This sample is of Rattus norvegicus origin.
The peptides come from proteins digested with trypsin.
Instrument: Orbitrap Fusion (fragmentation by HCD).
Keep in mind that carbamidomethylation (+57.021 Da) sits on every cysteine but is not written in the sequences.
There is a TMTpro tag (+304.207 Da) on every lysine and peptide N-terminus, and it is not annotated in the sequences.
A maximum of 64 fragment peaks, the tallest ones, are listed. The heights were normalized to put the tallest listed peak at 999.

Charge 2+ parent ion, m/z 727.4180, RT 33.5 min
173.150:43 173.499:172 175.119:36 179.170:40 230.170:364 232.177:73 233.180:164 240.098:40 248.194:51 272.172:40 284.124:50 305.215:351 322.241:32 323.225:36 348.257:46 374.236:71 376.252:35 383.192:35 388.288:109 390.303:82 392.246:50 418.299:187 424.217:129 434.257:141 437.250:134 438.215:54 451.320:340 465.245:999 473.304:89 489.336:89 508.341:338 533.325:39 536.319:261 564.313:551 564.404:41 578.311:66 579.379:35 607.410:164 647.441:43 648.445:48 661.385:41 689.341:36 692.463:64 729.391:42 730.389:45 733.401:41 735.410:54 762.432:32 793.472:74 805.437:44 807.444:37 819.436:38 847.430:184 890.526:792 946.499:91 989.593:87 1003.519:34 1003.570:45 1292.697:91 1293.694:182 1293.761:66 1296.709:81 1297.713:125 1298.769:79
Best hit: CVPGEVGK
Confidence: 99%
Mods: only the fixed ones | Error: -2.8 ppm | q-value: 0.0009 | Protein: Nidogen 1 (Nid1, F1LM84) | Protein's organism: Rattus norvegicus | Precursor neutral mass: 1452.821 Da
Labelled peaks:
173.150 43 n/a
173.499 172 n/a
175.119 36 n/a
179.170 40 n/a
230.170 364 n/a
232.177 73 n/a
233.180 164 n/a
240.098 40 n/a
248.194 51 n/a
272.172 40 n/a
284.124 50 int(PGE)
305.215 351 whole tag
322.241 32 n/a
323.225 36 n/a
348.257 46 n/a
374.236 71 n/a
376.252 35 n/a
383.192 35 int(VPGE)
388.288 109 n/a
390.303 82 n/a
392.246 50 n/a
418.299 187 n/a
424.217 129 n/a
434.257 141 n/a
437.250 134 a1
438.215 54 n/a
451.320 340 y1
465.245 999 b1
473.304 89 n/a
489.336 89 n/a
508.341 338 y2
533.325 39 n/a
536.319 261 a2
564.313 551 b2
564.404 41 n/a
578.311 66 n/a
579.379 35 n/a
607.410 164 y3
647.441 43 n/a
648.445 48 n/a
661.385 41 n/a
689.341 36 n/a
692.463 64 n/a
729.391 42 n/a
730.389 45 n/a
733.401 41 n/a
735.410 54 n/a
762.432 32 n/a
793.472 74 y5
805.437 44 n/a
807.444 37 n/a
819.436 38 a5
847.430 184 b5
890.526 792 y6
946.499 91 b6
989.593 87 y7
1003.519 34 b7
1003.570 45 n/a
1292.697 91 n/a
1293.694 182 n/a
1293.761 66 n/a
1296.709 81 n/a
1297.713 125 n/a
1298.769 79 n/a